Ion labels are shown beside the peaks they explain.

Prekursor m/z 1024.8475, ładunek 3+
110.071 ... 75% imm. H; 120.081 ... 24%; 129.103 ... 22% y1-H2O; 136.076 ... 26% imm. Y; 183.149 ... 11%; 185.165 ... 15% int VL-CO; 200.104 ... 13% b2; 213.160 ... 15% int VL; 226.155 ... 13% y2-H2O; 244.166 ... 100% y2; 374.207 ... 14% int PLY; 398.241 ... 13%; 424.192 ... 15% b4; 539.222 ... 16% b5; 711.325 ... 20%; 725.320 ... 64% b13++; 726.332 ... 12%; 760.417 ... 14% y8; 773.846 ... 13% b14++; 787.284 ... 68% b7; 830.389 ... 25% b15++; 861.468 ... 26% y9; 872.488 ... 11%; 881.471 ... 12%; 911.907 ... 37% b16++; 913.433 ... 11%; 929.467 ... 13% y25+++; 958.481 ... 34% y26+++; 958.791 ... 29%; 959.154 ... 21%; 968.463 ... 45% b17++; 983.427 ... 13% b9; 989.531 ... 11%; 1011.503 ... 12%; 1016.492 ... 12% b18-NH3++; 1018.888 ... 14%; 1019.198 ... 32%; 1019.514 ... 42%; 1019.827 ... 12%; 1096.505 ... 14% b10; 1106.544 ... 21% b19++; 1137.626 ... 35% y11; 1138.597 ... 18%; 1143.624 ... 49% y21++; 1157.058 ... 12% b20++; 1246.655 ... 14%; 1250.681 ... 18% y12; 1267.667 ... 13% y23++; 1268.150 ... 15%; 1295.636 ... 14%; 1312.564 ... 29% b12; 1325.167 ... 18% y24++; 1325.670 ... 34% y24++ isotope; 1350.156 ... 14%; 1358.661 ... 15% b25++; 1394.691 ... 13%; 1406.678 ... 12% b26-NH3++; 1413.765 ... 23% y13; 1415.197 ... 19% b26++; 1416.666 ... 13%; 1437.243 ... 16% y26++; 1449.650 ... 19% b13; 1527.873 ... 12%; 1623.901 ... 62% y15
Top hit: AQSHDC(mmts)VPVLSEHPLYILYTSGTTGLPK [99%]
Molecular formula: C137H214N34O42S2
Precursor mass error: +3.6 ppm
Matched intensity: 73%
Protein: Acyl-CoA synthetase short-chain family member 3, mitochondrial (Acss3, A0A0G2K047)
Residues: 276-303
Order not shown by the fragments: A1-Q2, C6-V7, P8-V9, S11-E12, L18-Y19, S21-G25, P27-K28

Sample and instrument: Sampled organism(s): Rattus norvegicus. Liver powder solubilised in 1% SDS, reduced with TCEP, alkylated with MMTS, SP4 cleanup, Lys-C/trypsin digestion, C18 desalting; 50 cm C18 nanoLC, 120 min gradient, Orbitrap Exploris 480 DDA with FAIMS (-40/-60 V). Sample conditions: strain: BXH6 recombinant inbred; material: liver; genotype: Tuft1 nonsense mutant. Digestion of the proteins employed trypsin. Instrument: Orbitrap Exploris 480, HCD.